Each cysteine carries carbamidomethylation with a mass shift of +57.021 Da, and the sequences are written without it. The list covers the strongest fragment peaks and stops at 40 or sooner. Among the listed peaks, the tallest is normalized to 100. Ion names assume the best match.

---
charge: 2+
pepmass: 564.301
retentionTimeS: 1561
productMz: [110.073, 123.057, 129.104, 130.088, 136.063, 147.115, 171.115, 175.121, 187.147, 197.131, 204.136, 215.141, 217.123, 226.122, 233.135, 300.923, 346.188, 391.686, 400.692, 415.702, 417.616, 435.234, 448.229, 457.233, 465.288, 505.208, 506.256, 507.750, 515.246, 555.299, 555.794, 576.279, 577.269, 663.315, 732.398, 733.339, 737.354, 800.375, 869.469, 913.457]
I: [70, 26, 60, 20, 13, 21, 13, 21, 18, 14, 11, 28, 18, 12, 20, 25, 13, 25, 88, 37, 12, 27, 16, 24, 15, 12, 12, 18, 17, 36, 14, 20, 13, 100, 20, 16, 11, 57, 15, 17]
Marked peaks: y(1) 175.12; y(3) 346.19; y(5) 576.28; y(6) 663.32; y(7) 800.38; y(7)²⁺ 400.69; y(8) 913.46; y(8)²⁺ 457.23; b(2) 215.14; b(4) 465.29; y(7)-H2O²⁺ 391.69; y(8)-H2O²⁺ 448.23; b(2)-H2O 197.13; a(2) 187.15; parent-H2O²⁺ 555.30; parent-NH3²⁺ 555.79; imm. H 110.07
Best hit: LTIHSTEGNR
How sure: firm, 99%
Modified residues: none; Calculated monoisotopic mass: 1126.5731 Da; Bonds covered: 6 of 9; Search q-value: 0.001; Observed mass: 1126.587 Da; Residues whose order the peaks leave open: L1-T2, T6-E7, G8-N9

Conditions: Sample conditions: material: bacterial cells; medium: meat simulation medium; time: exponential growth phase. The proteins underwent trypsin digestion. The instrument was Q Exactive HF-X, and the fragmentation method was HCD.